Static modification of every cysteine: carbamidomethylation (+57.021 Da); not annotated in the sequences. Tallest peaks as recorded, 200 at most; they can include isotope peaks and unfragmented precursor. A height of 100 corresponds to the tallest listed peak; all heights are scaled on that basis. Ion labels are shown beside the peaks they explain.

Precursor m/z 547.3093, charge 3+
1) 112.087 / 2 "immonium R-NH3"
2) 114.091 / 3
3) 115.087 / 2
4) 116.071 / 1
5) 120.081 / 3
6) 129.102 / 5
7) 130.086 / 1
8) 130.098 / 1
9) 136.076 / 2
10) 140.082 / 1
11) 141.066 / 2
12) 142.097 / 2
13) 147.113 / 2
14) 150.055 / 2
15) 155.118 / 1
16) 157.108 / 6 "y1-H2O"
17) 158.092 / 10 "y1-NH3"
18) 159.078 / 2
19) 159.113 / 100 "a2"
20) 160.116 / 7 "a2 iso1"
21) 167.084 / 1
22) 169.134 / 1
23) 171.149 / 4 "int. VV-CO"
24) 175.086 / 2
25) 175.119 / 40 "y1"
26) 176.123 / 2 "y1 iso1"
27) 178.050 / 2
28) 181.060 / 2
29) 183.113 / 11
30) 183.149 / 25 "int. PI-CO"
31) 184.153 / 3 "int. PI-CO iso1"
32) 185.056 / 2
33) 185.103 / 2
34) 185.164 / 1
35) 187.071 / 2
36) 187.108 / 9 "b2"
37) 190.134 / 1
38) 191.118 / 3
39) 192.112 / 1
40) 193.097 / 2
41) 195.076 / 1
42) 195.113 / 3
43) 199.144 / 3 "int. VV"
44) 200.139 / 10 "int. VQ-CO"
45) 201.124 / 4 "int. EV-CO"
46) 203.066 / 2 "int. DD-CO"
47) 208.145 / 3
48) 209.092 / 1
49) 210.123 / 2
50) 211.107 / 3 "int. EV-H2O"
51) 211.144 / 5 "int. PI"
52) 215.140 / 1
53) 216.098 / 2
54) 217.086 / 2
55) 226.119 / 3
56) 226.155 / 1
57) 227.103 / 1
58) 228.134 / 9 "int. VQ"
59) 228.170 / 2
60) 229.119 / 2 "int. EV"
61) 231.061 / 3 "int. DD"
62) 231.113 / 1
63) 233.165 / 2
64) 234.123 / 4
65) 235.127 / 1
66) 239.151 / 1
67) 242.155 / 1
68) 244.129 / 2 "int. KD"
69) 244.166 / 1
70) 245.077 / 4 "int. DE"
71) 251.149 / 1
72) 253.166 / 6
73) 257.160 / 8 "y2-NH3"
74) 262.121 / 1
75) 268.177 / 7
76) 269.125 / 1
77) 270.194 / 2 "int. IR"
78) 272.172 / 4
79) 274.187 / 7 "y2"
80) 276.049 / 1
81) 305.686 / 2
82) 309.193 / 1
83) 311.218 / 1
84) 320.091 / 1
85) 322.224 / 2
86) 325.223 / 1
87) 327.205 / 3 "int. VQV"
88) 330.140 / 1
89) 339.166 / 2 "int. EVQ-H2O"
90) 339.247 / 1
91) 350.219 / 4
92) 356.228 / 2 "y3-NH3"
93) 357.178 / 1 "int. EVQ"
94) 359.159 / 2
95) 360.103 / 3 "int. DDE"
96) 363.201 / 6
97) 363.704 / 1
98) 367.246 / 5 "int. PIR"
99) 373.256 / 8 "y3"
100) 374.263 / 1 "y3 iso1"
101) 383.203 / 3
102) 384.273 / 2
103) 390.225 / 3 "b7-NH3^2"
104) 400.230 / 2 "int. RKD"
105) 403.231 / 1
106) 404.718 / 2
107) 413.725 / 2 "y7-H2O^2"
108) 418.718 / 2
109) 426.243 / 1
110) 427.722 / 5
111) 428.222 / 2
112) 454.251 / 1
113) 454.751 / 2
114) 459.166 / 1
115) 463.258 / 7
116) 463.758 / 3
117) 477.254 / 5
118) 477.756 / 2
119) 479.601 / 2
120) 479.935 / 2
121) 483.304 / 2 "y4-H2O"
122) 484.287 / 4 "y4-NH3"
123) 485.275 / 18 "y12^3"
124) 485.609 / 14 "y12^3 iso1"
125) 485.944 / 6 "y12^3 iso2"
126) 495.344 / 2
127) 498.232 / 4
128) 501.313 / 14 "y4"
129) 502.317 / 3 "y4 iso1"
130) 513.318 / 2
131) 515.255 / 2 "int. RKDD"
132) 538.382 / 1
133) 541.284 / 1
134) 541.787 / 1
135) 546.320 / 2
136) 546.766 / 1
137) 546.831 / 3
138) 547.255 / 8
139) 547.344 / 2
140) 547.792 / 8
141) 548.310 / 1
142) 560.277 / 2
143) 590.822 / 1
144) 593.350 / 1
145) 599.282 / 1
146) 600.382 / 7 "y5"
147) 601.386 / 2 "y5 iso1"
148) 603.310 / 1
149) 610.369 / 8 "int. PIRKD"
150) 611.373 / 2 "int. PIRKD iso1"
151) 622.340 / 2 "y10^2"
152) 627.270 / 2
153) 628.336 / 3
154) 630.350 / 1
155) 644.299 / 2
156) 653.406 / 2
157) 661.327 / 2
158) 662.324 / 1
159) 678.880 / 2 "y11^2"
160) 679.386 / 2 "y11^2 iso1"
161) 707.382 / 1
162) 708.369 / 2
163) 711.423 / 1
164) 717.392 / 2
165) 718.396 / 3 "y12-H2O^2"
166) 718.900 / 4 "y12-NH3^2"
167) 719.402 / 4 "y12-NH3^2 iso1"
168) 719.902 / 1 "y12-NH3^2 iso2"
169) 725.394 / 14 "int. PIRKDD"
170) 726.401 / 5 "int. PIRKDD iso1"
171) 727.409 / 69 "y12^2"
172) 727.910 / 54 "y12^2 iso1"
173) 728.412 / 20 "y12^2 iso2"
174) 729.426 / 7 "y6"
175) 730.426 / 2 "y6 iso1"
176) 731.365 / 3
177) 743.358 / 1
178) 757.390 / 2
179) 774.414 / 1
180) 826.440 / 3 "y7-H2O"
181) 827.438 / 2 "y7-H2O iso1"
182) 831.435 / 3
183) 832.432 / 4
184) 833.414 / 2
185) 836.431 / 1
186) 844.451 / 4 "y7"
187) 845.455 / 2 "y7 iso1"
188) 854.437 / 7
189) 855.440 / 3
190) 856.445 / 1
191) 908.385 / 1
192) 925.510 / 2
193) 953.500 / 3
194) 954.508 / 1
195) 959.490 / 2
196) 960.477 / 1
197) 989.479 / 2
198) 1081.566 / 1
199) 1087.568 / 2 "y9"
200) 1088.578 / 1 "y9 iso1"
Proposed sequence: SVPIRKDDEVQVVR
Confidence: high, 99%
Calculated monoisotopic mass: 1638.9053 Da
Error: +0.5 ppm
Bond coverage: 11 of 13
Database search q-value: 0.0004
Source protein: KOW domain-containing protein (MGAL_10B092394B, A0A8B6C7M5)
Protein positions: 268-281
Protein's organism: Mytilus galloprovincialis
Measured neutral mass: 1638.906 Da
Residues the ladder does not order: S1-V2, K6-D7

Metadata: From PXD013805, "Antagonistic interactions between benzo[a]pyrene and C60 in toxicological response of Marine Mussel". Sampled organism(s): Mytilus galloprovincialis. Conditions of this sample: material: digestive gland. The peptides come from proteins digested with trypsin. Instrument = LTQ Orbitrap Velos.